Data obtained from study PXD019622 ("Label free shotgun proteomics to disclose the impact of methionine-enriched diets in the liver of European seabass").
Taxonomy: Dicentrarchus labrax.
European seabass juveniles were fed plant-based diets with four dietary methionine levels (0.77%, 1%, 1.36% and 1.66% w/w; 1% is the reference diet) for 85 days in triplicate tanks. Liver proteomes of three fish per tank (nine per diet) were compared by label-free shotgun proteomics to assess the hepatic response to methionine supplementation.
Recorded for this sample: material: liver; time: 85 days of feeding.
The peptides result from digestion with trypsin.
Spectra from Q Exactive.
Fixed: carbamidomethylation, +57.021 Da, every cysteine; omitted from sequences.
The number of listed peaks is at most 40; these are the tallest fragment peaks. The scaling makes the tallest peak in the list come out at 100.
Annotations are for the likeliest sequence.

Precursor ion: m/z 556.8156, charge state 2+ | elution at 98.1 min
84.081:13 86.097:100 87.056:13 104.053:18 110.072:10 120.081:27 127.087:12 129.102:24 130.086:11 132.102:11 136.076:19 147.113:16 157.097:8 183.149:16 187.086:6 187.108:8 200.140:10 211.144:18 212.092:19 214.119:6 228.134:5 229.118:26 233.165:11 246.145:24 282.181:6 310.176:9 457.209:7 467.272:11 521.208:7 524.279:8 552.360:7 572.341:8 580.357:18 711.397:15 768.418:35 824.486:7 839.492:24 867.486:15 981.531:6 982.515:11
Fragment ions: 132.102 [y1 +I], 246.145 [y2 +N], 467.272 [b4], 580.357 [b5 +I], 711.397 [b6 +M], 768.418 [b7 +G], 867.486 [b8 +V], 981.531 [b9 +N], 228.134 [y2-H2O], 229.118 [y2-NH3], 552.360 [a5], 839.492 [a8], 129.102 [internal GV-CO], 157.097 [internal GV], 214.119 [internal VN], 86.097 [immonium L/I], 87.056 [immonium N], 104.053 [immonium M]
ID: RPVNIMGVNI
Probability: 99%
PTMs: none | Formula: C48H85N15O13S | Precursor mass error: -0.5 ppm | Matched intensity: 59% | Backbone bonds with an ion: 6 of 9 | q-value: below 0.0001 | Protein: CDK5 regulatory subunit-associated protein 3 (CDK5RAP3, E6ZI22) | Protein positions: 494-503 | Protein's organism: Dicentrarchus labrax | Precursor neutral mass: 1111.617 Da | Stretches of unproven order: R1-N4